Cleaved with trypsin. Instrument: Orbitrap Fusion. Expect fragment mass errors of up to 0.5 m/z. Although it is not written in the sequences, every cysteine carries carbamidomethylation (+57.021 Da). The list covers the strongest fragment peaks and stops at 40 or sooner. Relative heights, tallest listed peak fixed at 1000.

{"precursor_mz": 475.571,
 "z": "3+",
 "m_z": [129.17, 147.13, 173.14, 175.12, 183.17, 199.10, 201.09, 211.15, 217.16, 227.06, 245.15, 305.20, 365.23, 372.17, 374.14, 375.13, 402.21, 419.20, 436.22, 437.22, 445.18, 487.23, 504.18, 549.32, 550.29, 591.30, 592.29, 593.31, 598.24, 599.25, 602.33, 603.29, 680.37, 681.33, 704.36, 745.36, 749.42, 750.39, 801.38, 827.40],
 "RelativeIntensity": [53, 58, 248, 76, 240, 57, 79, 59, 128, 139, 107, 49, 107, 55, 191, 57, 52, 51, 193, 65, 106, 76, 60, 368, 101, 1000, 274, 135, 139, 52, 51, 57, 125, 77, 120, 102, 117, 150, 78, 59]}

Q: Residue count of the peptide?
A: A total of 11 residues.

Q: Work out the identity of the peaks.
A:
mz,ion
175.12,y1 +R
436.22,y3 +NF
549.32,y4 +L
680.37,y5 +M
827.40,y6 +F
591.30,y9++ +EPE
372.17,b3 +KNE
598.24,b5 +PE
745.36,b6 +F
305.20,y2-NH3
419.20,y3-NH3
437.22,y3 13C
550.29,y4 13C
599.25,b5 13C

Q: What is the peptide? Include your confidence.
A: KNEPEFMLNFR [99%]